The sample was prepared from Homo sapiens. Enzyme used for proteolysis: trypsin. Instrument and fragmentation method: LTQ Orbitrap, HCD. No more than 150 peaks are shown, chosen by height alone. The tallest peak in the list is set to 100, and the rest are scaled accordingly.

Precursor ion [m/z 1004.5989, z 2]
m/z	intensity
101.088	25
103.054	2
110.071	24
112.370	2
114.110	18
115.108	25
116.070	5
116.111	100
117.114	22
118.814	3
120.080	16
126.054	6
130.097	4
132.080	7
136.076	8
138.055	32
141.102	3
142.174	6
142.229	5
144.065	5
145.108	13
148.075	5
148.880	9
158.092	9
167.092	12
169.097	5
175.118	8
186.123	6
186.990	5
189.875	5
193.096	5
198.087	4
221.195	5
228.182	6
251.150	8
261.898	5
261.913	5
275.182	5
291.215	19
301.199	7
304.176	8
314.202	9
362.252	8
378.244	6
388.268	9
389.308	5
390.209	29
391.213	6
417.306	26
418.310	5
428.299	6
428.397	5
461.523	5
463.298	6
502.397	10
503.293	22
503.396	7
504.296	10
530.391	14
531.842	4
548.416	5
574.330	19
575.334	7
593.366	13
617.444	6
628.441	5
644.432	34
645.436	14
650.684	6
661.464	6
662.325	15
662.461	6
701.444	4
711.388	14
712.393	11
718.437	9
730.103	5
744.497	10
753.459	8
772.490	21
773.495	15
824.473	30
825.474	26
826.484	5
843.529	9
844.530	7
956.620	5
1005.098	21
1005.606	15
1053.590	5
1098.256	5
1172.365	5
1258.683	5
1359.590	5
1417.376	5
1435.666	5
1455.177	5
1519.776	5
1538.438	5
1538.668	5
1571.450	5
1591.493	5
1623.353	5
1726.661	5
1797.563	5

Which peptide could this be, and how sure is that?
[iTRAQ4plex]-K[iTRAQ4plex]LNQALLDLHALGSAR
Match confidence: very strong, 99%

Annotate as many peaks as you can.
110.07 [imm(H)], 114.11 [tag reporter], 115.11 [tag reporter], 116.11 [tag reporter], 117.11 [tag reporter], 145.11 [whole tag], 158.09 [y1-17], 175.12 [y1], 389.31 [a1], 390.21 [y4], 391.21 [y4 M+1], 417.31 [b1], 418.31 [b1 M+1], 502.40 [a2], 503.29 [y5], 504.30 [y5 M+1], 530.39 [b2], 574.33 [y6], 575.33 [y6 M+1], 644.43 [b3], 645.44 [b3 M+1], 711.39 [y7], 712.39 [y7 M+1], 744.50 [a4], 753.46 [b11(2+)], 772.49 [b4], 773.50 [b4 M+1], 824.47 [y8], 825.47 [y8 M+1], 826.48 [y8 M+2], 843.53 [b5], 844.53 [b5 M+1], 956.62 [b6]

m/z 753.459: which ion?
The signal at m/z 753.459 is annotated b11(2+): the first 11 residues (KLNQALLDLHA), charge 2+.

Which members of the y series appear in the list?
y1, y4, y5, y6, y7 and y8.